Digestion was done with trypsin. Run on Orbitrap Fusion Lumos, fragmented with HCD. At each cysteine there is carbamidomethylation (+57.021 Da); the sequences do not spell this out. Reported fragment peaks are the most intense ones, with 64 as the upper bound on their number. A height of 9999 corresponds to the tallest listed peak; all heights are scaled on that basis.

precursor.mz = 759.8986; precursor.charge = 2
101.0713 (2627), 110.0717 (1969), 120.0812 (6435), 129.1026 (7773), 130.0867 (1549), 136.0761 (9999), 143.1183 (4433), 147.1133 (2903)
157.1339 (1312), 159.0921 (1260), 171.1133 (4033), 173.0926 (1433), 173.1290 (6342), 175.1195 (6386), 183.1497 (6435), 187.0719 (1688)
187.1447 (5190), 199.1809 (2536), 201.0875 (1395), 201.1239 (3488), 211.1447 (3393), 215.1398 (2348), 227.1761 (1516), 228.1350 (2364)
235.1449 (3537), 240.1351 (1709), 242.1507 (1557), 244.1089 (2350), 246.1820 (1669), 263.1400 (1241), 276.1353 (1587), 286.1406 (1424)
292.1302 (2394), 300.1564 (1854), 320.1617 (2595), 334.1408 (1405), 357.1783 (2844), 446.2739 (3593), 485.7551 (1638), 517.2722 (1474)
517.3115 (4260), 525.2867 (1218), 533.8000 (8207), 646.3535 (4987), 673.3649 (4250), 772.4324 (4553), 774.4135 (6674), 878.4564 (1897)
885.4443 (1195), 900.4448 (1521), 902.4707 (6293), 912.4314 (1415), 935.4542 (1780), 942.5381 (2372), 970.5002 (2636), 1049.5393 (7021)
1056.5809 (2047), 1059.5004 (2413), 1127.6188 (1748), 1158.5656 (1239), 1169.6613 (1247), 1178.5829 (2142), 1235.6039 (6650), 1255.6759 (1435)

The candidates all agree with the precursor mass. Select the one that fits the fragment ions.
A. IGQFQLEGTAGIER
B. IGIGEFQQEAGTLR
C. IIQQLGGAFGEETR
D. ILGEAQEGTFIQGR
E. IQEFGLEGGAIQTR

IGIGEFQQEAGTLR, labeled B. Matched ions (b and y): 3 for A, 10 for B, 2 for C, 3 for D and 3 for E.

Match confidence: almost certain, 99%
Fragment assignments: immonium Q (101.0713) | immonium F (120.0812) | a2+ (143.1183) | b2+ (171.1133) | y1+ (175.1195) | int(GIG) (228.1350) | int(IGE) (300.1564) | int(GEF) (334.1408) | int(GIGE) (357.1783) | y4+ (446.2739) | y5+ (517.3115) | y6+ (646.3535) | y7+ (774.4135) | y8-NH3+ (885.4443) | y8+ (902.4707) | y9+ (1049.5393) | y10+ (1178.5829) | y11+ (1235.6039)